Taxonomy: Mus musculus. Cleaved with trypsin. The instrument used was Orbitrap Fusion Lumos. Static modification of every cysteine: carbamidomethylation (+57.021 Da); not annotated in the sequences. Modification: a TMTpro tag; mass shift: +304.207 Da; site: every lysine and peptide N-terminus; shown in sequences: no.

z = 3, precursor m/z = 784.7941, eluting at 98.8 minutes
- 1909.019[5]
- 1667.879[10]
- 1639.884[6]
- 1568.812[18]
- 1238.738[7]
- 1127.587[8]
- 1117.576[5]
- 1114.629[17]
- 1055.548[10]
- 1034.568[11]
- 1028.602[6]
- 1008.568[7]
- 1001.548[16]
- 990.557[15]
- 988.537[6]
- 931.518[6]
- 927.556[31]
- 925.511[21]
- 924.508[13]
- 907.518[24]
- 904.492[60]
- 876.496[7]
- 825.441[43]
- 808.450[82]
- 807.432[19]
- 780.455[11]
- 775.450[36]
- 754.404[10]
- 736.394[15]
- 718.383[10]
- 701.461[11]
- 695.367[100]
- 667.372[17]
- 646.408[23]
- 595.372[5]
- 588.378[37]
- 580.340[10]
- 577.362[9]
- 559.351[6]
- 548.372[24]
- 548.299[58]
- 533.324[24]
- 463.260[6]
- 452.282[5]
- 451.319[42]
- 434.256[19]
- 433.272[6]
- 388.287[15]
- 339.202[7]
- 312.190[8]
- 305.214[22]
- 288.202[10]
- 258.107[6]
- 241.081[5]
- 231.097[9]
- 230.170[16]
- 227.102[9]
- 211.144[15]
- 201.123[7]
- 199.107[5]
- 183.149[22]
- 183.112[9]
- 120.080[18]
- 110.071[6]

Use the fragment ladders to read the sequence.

The precursor, m/z 784.7941 with charge state 3+, has neutral mass 2351.360 Da.

The y ladder begins at 19.018 (water plus a proton) and is read from the C-terminus:
y1 451.319: +432.301 = K(+304.21)
y2 588.378: +137.059 = H
y3 701.461: +113.083 = L/I
y5 927.556: +226.095 = perhaps E + P (order unknown)
y6 1028.602: +101.046 = T
y8 1238.738: +210.136 = perhaps L/I + P (order unknown)
Spacing between the final y ion and MH+: 1113.63 = residues not identified by this step

b series (read from the N-terminus; start 1.007, a proton):
b1 434.256: +433.249 = E with the terminal +304.21
b2 533.324: +99.068 = V
b3 646.408: +113.084 = L/I
b4 775.450: +129.042 = E
b5 904.492: +129.042 = E
b6 1001.548: +97.056 = P
b7 1114.629: +113.081 = L/I

That gives EVLEEPL<210.136>T<226.095>LHK; these steps do not settle the rest. Each L may be isoleucine.

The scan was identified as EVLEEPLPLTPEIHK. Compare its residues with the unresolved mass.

PL weighs 210.137, for the gap of 210.136.
PE weighs 226.095, for the gap of 226.095.
Peptide mass: 2351.360 Da (calculated).

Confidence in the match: 99%
Marked peaks:
* 110.071 = imm. H
* 305.214 = intact tag
* 312.190 = int(PLT)
* 434.256 = b1
* 451.319 = y1
* 533.324 = b2
* 588.378 = y2
* 646.408 = b3
* 701.461 = y3
* 775.450 = b4
* 780.455 = y11-H2O^2
* 876.496 = a5
* 904.492 = b5
* 927.556 = y5
* 1001.548 = b6
* 1028.602 = y6
* 1114.629 = b7
* 1238.738 = y8